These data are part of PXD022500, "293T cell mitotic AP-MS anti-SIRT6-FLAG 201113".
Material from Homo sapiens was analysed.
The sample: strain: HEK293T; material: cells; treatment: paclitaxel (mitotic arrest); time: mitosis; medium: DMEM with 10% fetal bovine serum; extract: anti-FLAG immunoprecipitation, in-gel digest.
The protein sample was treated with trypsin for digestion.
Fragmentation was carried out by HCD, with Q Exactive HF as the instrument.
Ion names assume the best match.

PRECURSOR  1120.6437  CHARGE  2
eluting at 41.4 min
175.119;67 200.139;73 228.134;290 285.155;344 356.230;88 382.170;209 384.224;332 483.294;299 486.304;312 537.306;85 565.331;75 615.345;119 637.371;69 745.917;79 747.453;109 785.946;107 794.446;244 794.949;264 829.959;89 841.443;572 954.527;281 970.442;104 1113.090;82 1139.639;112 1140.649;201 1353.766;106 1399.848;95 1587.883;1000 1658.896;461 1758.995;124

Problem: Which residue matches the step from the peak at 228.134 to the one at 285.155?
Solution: Peak-to-peak difference 57.021; matches glycine (G), residue mass 57.021.

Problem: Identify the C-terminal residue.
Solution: R, arginine.

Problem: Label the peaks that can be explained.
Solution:
y1: 175.119
a2: 200.139
b2: 228.134
b3: 285.155
a4: 356.230
b4: 384.224
b5: 483.294
y4: 486.304
b6-NH3: 565.331
y5: 615.345
y12²⁺: 745.917
int. PHTLK[Carbamidomethyl]L: 747.453
y13²⁺: 794.446
y13²⁺ 13C: 794.949
y14²⁺: 829.959
y7: 841.443
y8: 954.527
y9: 1139.639
y11: 1353.766
b13: 1399.848
y13: 1587.883

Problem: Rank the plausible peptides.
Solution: NLGVVVAPHTLK[Carbamidomethyl]LPEEPITR
Certainty: high

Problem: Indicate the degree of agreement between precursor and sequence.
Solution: Expected m/z 1120.6417; deviation +1.8 ppm.

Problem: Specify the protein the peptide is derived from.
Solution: Large ribosomal subunit protein bL9m (MRPL9, Q9BYD2), residues 196 to 215.

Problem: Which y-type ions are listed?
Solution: y1, y4, y5, y7, y8, y9, y11, y12, y13 and y14.